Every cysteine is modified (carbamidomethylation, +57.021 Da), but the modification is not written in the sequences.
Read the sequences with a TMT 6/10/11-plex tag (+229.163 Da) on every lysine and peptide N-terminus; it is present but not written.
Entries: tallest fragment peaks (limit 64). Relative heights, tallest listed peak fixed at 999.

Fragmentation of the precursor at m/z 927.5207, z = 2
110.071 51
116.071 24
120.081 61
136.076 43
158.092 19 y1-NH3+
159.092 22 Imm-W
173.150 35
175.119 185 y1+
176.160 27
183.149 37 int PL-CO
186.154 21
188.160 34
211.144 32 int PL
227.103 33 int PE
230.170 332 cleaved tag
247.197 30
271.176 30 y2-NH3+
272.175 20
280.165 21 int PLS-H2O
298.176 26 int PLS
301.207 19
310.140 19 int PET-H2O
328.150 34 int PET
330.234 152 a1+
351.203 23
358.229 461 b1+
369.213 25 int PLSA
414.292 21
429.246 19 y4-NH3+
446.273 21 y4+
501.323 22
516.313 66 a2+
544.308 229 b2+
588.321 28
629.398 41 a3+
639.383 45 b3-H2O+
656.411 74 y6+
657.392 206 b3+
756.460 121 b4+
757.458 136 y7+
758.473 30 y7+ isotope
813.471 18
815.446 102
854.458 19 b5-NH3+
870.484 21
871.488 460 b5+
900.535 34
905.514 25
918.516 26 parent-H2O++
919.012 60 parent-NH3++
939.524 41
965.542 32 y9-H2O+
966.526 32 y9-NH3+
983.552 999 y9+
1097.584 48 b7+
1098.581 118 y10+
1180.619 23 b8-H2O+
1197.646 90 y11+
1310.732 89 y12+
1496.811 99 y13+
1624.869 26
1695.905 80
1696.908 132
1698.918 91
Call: QWLVDPETPLSALR (0.99)
Formula: C82[13C]4H137N20[15N]O24; Monoisotopic mass: 1853.0250 Da; Matched intensity: 81%; From protein: Uncharacterized protein (Synpcc7942_0114, Q31S23); Neutral mass: 1853.027 Da

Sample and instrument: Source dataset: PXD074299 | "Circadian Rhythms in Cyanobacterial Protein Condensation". In terms of species, the sample is from Synechococcus elongatus PCC 7942 = FACHB-805. Conditions of this sample: strain: PCC 7942; time: dawn; extract: soluble supernatant fraction. Proteolysis was carried out with trypsin. Precursors were fragmented using HCD; instrument: Orbitrap Fusion Lumos.